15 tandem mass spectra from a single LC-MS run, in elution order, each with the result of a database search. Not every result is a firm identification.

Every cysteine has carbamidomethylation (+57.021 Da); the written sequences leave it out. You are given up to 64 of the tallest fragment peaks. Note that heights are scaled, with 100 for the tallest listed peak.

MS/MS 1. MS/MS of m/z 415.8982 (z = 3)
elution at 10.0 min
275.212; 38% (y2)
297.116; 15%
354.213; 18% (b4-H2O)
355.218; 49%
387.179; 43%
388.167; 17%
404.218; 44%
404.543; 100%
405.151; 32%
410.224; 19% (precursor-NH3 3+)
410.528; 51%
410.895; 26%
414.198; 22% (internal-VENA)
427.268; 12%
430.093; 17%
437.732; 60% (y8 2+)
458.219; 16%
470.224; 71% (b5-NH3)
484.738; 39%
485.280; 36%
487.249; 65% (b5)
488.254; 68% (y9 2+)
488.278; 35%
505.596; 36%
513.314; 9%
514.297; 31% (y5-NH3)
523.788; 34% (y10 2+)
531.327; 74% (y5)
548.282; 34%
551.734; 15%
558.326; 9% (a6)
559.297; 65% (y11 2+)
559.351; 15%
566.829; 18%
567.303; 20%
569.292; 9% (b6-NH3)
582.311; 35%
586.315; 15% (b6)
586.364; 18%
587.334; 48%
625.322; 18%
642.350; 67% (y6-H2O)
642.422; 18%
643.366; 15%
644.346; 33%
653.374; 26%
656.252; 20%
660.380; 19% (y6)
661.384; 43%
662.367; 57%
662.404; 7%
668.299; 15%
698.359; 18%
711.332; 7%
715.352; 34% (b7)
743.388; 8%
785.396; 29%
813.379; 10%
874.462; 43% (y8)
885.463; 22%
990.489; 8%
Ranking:
* KAATDVENAAKK (99%)
PTMs: none
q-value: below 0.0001
Precursor neutral mass: 1244.673 Da
Order not shown by the fragments: N8-A10

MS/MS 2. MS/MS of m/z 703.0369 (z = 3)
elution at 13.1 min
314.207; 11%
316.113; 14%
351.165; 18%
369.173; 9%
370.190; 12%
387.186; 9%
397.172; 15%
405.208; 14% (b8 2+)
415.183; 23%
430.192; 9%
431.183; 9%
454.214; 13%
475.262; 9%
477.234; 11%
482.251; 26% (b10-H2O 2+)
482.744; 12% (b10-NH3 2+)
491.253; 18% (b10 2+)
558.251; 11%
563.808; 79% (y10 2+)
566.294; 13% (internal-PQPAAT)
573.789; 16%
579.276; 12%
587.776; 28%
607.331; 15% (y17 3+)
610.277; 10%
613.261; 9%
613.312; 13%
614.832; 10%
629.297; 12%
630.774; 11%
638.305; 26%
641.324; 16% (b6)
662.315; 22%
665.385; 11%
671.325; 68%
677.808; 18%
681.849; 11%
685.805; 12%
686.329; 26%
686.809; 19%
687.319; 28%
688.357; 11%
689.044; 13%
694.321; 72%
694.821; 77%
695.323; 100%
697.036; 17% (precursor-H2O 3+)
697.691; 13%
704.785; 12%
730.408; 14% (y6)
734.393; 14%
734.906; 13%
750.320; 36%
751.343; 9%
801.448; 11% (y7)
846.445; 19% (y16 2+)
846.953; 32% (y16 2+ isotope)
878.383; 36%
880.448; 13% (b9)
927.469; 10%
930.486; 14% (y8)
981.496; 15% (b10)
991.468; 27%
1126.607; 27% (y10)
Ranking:
* SAEKPQPAATPVEAPKQETK (90%)
PTMs: none
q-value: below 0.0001
Precursor neutral mass: 2106.089 Da
Order not shown by the fragments: S1-E3, P5-Q6, P7-A8, P11-V12, P15-K20

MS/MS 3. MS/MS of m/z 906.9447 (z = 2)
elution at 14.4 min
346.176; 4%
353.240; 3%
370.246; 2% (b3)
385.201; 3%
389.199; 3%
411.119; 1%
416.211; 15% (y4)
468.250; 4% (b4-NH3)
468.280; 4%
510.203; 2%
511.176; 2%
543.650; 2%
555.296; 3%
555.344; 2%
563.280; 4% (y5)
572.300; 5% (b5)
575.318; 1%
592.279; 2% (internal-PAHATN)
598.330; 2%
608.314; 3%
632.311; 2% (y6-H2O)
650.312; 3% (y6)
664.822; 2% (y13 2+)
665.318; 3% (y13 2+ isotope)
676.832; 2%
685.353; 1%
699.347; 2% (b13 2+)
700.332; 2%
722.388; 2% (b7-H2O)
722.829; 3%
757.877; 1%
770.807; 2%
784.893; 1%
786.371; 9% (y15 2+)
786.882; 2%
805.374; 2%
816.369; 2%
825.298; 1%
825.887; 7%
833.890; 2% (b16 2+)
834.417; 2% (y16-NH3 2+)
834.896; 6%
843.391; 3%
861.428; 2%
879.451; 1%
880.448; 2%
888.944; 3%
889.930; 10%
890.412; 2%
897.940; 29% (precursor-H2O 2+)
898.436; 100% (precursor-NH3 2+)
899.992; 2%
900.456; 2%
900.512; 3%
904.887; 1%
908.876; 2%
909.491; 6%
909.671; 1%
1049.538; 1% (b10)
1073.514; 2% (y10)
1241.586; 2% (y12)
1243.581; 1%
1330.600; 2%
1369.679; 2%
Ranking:
* QLKDSPAHATNSFPGDK (99%)
PTMs: none
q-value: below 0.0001
Precursor neutral mass: 1811.875 Da
Order not shown by the fragments: Q1-L2, P6-A7, H8-T10, P14-D16

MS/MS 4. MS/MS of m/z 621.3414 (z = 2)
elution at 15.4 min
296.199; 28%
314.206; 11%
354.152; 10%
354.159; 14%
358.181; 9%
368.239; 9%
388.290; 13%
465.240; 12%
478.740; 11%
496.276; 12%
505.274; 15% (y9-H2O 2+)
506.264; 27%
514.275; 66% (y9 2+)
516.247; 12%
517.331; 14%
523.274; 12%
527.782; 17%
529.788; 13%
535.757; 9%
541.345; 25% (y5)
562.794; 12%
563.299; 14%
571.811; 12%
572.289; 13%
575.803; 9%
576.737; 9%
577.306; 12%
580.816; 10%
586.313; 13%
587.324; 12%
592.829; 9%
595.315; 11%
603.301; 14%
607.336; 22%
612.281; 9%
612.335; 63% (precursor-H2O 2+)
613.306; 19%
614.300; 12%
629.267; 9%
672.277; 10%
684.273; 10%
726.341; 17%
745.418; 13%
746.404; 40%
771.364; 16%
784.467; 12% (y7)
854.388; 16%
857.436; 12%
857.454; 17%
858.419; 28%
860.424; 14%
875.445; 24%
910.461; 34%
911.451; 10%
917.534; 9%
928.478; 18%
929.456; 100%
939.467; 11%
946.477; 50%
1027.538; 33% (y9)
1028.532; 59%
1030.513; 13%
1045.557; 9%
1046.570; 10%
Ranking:
* TIENDKPVIGR (90%)
PTMs: none
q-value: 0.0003
Precursor neutral mass: 1240.668 Da
Order not shown by the fragments: T1-I2, E3-N4, D5-K6, P7-R11

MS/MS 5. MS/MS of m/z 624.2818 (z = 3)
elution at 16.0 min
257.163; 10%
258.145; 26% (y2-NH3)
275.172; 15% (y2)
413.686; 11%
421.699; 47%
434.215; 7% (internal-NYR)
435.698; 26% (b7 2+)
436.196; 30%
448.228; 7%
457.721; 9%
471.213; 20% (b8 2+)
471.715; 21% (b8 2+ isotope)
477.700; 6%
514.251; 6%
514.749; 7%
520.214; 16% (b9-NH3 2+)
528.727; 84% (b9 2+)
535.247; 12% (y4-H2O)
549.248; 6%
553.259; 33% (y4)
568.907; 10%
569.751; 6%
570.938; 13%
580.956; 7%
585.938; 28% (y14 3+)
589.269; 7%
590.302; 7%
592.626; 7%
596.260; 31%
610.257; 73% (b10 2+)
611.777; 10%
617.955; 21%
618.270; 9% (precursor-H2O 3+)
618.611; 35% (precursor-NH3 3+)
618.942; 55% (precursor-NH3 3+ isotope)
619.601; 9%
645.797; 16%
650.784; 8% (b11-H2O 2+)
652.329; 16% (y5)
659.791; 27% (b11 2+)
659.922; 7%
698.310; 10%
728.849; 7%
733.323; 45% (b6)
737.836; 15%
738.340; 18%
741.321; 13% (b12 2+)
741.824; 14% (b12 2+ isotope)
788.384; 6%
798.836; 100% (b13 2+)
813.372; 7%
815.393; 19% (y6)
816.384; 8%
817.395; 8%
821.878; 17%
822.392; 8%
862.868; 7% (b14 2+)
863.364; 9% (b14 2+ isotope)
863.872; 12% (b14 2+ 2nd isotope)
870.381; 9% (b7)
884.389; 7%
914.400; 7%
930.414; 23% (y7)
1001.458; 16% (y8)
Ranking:
* DNYRPSHADYVYDQK (99%)
PTMs: none
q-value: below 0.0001
From protein: Chorismate synthase (aroC, A0AAC9D1L3)
Precursor neutral mass: 1869.824 Da
Order not shown by the fragments: N2-S6

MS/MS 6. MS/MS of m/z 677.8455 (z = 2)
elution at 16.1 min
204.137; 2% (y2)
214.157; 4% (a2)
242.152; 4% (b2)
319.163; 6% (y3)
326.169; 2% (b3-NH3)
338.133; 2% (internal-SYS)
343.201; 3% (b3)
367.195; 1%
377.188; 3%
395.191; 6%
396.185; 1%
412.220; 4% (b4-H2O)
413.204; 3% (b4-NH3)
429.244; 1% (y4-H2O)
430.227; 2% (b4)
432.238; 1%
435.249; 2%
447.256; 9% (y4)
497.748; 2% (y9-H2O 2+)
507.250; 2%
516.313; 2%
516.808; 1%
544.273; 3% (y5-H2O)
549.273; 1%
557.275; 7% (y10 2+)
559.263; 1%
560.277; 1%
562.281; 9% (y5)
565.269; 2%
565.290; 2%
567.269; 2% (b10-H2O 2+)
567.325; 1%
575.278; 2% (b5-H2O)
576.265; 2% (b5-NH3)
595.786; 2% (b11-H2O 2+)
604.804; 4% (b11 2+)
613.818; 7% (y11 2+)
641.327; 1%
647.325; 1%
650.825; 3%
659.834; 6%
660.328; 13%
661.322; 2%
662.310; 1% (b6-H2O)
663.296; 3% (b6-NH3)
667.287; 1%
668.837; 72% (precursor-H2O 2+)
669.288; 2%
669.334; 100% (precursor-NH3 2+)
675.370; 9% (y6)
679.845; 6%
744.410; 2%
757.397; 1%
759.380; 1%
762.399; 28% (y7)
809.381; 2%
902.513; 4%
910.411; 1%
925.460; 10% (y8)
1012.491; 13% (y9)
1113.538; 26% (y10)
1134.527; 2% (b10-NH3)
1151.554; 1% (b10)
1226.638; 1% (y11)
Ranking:
* QITSYSIDKDGK (99%)
PTMs: none
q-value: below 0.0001
Precursor neutral mass: 1353.676 Da
Order not shown by the fragments: none

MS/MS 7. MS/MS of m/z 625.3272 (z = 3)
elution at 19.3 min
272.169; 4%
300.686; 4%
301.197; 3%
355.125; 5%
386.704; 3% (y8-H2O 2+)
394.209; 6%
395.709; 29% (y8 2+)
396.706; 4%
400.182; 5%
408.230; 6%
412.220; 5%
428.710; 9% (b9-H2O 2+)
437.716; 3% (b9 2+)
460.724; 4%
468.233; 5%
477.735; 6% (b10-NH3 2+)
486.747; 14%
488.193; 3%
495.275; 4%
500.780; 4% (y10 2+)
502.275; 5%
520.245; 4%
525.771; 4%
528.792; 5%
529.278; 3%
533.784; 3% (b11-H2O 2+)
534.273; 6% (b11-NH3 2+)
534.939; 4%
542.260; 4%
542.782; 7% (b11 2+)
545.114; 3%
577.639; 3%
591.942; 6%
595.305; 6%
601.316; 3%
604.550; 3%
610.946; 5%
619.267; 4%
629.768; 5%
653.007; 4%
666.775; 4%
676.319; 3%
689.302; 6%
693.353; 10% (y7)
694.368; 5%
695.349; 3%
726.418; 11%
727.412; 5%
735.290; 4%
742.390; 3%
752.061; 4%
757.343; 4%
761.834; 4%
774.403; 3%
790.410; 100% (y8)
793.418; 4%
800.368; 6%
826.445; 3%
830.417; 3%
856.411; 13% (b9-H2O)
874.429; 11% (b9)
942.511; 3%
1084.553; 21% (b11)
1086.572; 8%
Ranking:
* GKVTDQTGSPLPGATVM[Oxidation]AK (60%)
Precursor neutral mass: 1872.960 Da

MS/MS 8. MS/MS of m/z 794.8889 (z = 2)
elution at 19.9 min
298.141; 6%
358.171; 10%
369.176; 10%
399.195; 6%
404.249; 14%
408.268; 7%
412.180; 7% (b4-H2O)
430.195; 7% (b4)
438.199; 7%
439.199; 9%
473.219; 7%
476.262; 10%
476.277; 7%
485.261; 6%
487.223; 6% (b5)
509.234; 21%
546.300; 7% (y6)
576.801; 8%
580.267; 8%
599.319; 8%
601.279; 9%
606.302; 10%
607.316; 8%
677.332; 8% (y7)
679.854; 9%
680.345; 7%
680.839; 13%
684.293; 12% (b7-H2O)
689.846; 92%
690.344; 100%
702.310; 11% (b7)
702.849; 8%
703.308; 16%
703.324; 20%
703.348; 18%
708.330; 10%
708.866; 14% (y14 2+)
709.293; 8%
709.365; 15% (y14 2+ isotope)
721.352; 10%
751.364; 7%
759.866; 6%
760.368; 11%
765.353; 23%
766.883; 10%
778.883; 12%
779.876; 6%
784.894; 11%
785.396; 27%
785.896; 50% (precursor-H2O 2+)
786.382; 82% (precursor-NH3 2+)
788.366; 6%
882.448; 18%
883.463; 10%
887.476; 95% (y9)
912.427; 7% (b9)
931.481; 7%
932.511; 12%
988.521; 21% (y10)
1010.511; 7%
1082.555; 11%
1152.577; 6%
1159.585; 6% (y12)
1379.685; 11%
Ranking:
* GDKEGNTPLMAAASAR (90%)
PTMs: none
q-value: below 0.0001
Precursor neutral mass: 1587.763 Da
Order not shown by the fragments: G1-D2, K3-E4, P8-L9, A11-R16

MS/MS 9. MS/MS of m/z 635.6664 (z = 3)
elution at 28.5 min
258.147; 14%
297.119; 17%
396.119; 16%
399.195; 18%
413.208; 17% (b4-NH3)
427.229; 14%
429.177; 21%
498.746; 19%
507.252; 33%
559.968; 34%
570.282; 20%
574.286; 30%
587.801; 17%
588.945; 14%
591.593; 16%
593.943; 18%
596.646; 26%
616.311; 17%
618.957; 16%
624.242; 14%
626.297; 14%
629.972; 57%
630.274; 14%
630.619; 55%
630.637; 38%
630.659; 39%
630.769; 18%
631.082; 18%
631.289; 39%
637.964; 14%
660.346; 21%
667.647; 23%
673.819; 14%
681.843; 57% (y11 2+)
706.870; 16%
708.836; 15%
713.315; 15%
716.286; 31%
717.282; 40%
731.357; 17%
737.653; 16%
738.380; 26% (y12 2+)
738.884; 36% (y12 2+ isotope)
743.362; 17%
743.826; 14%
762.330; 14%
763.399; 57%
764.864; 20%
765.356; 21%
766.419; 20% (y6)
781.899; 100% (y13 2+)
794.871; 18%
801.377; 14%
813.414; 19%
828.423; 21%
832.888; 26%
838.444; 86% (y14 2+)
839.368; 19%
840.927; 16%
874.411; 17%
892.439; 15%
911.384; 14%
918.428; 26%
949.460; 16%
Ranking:
* TQISLPMRPDHGFLHR (90%)
PTMs: none
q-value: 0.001
Precursor neutral mass: 1903.977 Da
Order not shown by the fragments: T1-Q2, P6-D10, H11-R16

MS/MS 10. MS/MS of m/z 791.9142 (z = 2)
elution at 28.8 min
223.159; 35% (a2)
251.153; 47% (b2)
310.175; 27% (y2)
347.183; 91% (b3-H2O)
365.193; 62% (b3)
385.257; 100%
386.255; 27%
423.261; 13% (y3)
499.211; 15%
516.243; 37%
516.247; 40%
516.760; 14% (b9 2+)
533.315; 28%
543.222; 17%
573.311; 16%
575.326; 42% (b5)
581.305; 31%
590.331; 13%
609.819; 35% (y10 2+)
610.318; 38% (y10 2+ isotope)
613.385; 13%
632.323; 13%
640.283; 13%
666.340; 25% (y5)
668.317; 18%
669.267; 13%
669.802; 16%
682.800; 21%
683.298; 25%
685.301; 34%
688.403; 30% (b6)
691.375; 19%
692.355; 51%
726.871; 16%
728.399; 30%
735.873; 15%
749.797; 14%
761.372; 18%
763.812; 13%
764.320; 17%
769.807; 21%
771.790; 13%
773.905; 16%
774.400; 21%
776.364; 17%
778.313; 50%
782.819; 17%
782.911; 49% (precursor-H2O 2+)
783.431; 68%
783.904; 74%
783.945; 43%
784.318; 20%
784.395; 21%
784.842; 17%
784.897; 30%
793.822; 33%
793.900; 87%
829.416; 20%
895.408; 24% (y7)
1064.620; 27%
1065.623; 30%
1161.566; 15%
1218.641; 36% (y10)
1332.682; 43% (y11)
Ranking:
* HINPLLNDDQLYK (99%)
PTMs: none
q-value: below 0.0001
Precursor neutral mass: 1581.814 Da
Order not shown by the fragments: H1-I2, P4-L5, N7-D8, Y12-K13

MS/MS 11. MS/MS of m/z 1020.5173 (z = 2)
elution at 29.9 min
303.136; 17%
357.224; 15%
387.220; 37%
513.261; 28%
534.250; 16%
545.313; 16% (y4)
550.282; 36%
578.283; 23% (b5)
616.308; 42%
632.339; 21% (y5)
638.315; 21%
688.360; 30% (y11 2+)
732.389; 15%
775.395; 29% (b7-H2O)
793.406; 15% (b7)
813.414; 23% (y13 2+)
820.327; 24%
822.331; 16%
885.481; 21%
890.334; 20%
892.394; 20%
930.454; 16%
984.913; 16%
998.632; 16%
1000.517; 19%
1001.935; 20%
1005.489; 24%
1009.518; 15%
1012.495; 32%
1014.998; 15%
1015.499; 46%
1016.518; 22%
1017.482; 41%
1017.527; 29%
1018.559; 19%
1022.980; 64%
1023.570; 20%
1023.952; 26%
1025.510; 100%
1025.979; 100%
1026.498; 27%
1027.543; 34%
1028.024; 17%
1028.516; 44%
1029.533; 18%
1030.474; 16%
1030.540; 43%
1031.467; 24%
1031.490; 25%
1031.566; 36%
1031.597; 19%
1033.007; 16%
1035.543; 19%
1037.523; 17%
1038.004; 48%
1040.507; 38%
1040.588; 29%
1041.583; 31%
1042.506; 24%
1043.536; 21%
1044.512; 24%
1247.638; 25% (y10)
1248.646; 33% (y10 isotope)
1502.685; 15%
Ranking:
* VSDLYSKPYNQISEQLR (90%)
PTMs: none
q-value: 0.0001
Precursor neutral mass: 2039.020 Da
Order not shown by the fragments: V1-L4, P8-I12, E14-R17

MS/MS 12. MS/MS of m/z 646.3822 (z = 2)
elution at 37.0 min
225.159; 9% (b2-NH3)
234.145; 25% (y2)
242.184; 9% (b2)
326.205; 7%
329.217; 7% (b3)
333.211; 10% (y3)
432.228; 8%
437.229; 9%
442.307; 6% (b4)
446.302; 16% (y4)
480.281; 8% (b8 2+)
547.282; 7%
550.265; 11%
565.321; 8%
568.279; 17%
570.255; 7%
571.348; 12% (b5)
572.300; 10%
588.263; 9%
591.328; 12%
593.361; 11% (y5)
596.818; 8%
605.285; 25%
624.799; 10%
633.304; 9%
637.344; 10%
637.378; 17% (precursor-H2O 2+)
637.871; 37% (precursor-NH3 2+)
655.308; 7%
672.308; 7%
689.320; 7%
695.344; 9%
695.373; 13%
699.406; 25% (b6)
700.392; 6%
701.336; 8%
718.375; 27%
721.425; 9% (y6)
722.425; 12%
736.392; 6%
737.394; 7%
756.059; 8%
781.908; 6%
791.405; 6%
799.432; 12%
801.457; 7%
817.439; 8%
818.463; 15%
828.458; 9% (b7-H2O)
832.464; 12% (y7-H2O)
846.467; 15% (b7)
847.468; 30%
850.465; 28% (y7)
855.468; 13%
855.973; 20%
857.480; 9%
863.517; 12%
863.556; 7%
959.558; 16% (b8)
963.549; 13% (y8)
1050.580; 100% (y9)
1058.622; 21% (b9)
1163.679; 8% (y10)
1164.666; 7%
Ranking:
* KISLEQFLVSK (99%)
PTMs: none
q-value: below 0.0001
Precursor neutral mass: 1290.750 Da
Order not shown by the fragments: S10-K11

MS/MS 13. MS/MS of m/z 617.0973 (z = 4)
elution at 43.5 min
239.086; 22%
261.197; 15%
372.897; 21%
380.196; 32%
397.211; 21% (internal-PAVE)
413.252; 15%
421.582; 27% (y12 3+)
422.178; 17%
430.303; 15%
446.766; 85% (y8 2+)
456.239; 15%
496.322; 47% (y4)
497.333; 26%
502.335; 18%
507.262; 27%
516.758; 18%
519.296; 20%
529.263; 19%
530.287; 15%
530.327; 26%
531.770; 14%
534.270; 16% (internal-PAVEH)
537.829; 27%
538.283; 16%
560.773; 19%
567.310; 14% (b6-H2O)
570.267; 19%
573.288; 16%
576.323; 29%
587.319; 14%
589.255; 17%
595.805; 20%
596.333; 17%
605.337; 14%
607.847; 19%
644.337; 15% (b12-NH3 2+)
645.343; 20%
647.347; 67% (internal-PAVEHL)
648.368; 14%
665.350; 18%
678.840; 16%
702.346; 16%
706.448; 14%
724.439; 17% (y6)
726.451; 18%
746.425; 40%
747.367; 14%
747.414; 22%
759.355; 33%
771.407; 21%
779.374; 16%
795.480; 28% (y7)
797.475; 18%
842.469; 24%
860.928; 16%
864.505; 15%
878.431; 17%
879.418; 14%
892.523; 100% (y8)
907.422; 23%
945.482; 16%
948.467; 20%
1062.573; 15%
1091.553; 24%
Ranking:
* ALAEVTKDDFLTAVVPAVEHLVK (60%)
Precursor neutral mass: 2464.360 Da

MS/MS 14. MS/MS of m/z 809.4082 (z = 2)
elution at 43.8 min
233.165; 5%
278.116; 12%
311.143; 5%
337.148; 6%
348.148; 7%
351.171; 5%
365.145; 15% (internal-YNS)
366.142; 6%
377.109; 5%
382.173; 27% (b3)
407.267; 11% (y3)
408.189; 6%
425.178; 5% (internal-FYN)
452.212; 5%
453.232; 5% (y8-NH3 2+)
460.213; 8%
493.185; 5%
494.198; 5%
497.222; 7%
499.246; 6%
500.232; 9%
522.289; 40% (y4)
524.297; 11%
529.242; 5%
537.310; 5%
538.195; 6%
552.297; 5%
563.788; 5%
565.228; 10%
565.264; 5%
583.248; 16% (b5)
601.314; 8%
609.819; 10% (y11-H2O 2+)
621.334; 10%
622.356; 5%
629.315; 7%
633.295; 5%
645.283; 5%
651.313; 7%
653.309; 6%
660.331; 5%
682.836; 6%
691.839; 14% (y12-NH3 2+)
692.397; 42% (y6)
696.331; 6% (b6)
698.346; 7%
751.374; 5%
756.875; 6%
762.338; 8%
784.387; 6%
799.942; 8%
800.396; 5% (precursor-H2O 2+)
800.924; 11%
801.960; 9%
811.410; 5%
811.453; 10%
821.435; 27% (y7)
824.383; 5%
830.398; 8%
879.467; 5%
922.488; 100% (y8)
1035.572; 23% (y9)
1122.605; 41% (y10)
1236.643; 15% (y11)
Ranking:
* AFYNSLTEAVDLFK (99%)
PTMs: none
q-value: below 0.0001
Precursor neutral mass: 1616.802 Da
Order not shown by the fragments: A1-Y3, A9-V10, L12-K14

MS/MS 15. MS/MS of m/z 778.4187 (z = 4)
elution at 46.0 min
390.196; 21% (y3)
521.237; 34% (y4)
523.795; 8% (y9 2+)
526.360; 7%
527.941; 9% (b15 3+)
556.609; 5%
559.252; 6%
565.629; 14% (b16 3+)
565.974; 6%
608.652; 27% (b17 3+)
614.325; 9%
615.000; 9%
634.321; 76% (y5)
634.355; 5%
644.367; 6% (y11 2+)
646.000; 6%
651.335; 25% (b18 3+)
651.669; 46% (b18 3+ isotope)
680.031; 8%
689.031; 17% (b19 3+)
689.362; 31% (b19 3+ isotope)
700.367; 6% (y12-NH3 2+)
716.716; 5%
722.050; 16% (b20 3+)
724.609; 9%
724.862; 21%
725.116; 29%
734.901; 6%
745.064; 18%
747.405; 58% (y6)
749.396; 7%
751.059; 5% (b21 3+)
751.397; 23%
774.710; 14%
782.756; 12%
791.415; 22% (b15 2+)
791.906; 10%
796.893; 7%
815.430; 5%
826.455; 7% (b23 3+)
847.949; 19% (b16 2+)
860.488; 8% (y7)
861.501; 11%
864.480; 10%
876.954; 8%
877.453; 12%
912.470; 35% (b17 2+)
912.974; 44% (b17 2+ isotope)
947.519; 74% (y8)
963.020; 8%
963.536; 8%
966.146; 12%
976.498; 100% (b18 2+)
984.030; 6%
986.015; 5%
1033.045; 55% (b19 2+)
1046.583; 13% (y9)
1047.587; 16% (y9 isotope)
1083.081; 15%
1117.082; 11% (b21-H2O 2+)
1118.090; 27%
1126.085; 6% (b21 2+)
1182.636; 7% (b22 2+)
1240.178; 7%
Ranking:
* AQTLVDLGHHLPNANIEQIVSLLLMENK (90%)
PTMs: none
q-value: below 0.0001
Precursor neutral mass: 3109.646 Da
Order not shown by the fragments: A1-N15, E26-K28

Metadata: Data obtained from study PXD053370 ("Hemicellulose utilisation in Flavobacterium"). This sample is of Flavobacterium sp. F52 origin. Whole-cell proteomics of Flavobacterium strains grown on xyloglucan versus glucose as sole carbon source to identify the machinery for xyloglucan utilisation. Triplicate cultures were compared by label-free quantification, revealing an induced polysaccharide utilisation locus (XyGUL). The sample: strain: DSM2064 (UW101); material: whole cells; medium: minimal A medium with xyloglucan. The proteins underwent trypsin digestion. Instrument | Orbitrap Fusion.